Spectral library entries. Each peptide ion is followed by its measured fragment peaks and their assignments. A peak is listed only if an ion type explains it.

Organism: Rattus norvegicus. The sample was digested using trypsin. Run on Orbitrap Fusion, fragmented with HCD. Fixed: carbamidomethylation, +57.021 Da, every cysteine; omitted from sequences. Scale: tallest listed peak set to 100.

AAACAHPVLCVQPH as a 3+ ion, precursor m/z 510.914
(110.071, 45) (imm H),
(115.086, 100) (a2),
(133.043, 10) (imm C(cam)),
(143.081, 86) (b2),
(156.076, 19) (y1),
(186.124, 10) (a3),
(235.119, 35) (y2-H2O),
(253.129, 86) (y2),
(369.134, 10) (internal-CAH),
(381.189, 9) (y3),
(440.171, 19) (internal-ACAH),
(543.779, 11) (y9++),
(566.769, 11) (b11-H2O++),
(640.285, 13) (y5),
(686.313, 9) (y12-NH3++),
(694.831, 38) (y12++),
(697.368, 14) (internal-PVLCVQ),
(730.353, 16) (y13++),
(753.373, 12) (y6),
(949.491, 54) (y8)
Probability correct: 99%

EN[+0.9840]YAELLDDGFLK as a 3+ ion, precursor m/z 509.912
(120.081, 16) (imm F),
(129.102, 15) (y1-H2O),
(130.085, 13) (y1-NH3),
(136.076, 31) (imm Y),
(147.113, 27) (y1),
(245.077, 6) (b2),
(260.197, 23) (y2),
(288.084, 17) (internal-DDG),
(364.150, 10) (internal-YAE),
(390.128, 18) (b3-H2O),
(408.140, 9) (b3),
(435.150, 11) (internal-DDGF),
(461.166, 19) (b4-H2O),
(464.285, 18) (y4),
(479.177, 13) (b4),
(579.314, 24) (y5),
(590.208, 9) (b5-H2O),
(608.219, 21) (b5),
(694.340, 100) (y6),
(721.304, 7) (b6),
(807.423, 35) (y7)
Probability correct: 98%

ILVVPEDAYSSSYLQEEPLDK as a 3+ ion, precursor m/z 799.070
(129.102, 9) (y1-H2O),
(130.086, 6) (y1-NH3),
(136.076, 100) (imm Y),
(147.112, 12) (y1),
(199.180, 41) (a2),
(227.102, 11) (internal-PE),
(227.175, 89) (b2),
(242.149, 8) (internal-LQ),
(262.139, 18) (y2),
(312.226, 8) (internal-LVV),
(326.171, 14) (internal-VPE),
(326.243, 69) (b3),
(342.128, 16) (internal-PED),
(397.315, 9) (a4),
(413.166, 20) (internal-PEDA),
(420.706, 7) (y7-H2O++),
(425.311, 18) (b4),
(472.276, 87) (y4),
(576.226, 13) (internal-PEDAY),
(663.263, 11) (internal-PEDAYS),
(730.361, 37) (y6),
(840.405, 7) (y7-H2O),
(841.395, 30) (y7-NH3),
(858.420, 48) (y7),
(971.503, 37) (y8),
(977.433, 9) (y17-NH3++),
(985.951, 16) (y17++),
(986.448, 26) (y17++ 13C),
(1134.562, 16) (y9),
(1308.627, 16) (y11),
(1395.663, 22) (y12),
(1558.718, 8) (y13)
Probability correct: 99%

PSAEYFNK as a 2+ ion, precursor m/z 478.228
(120.081, 16) (imm F),
(129.102, 41) (y1-H2O),
(130.086, 10) (y1-NH3),
(131.081, 2) (internal-SA-CO),
(136.075, 7) (imm Y),
(147.113, 16) (y1),
(157.097, 39) (a2),
(159.076, 6) (internal-SA),
(167.081, 9) (b2-H2O),
(185.092, 28) (b2),
(201.087, 3) (internal-AE),
(238.118, 11) (b3-H2O),
(243.144, 4) (y2-H2O),
(244.129, 10) (y2-NH3),
(256.129, 9) (b3),
(261.155, 30) (y2),
(262.118, 3) (internal-FN),
(283.143, 4) (internal-YF-CO),
(288.118, 12) (internal-SAE),
(293.113, 3) (internal-EY),
(311.137, 3) (internal-YF),
(357.174, 3) (a4),
(364.148, 8) (internal-AEY),
(367.159, 2) (b4-H2O),
(385.171, 16) (b4),
(391.195, 3) (y3-NH3),
(408.224, 20) (y3),
(425.181, 2) (internal-YFN),
(451.181, 6) (internal-SAEY),
(469.219, 2) (p-H2O++),
(520.237, 8) (a5),
(530.222, 3) (b5-H2O),
(548.233, 14) (b5),
(571.286, 21) (y4),
(677.285, 2) (b6-H2O),
(682.319, 3) (y5-H2O),
(700.326, 17) (y5),
(754.340, 2) (y6-NH3),
(771.365, 40) (y6),
(840.387, 6) (y7-H2O),
(841.372, 8) (y7-NH3),
(858.398, 100) (y7)
Probability correct: 99%

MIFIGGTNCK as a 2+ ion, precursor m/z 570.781
(120.081, 24) (imm F),
(129.103, 4) (y1-H2O),
(130.086, 2) (y1-NH3),
(143.119, 2) (internal-IG-CO),
(147.113, 3) (y1),
(171.113, 3) (internal-IG),
(217.137, 100) (a2),
(233.164, 25) (internal-IF-CO),
(245.132, 45) (b2),
(261.160, 8) (internal-IF),
(289.132, 2) (y2-H2O),
(307.143, 9) (y2),
(392.200, 18) (b3),
(404.162, 3) (y3-NH3),
(522.235, 4) (y4),
(561.244, 2) (y5-H2O),
(579.253, 10) (y5),
(619.254, 3) (y6-NH3),
(636.276, 80) (y6),
(749.360, 38) (y7),
(878.424, 3) (y8-H2O),
(896.428, 66) (y8)
Probability correct: 99%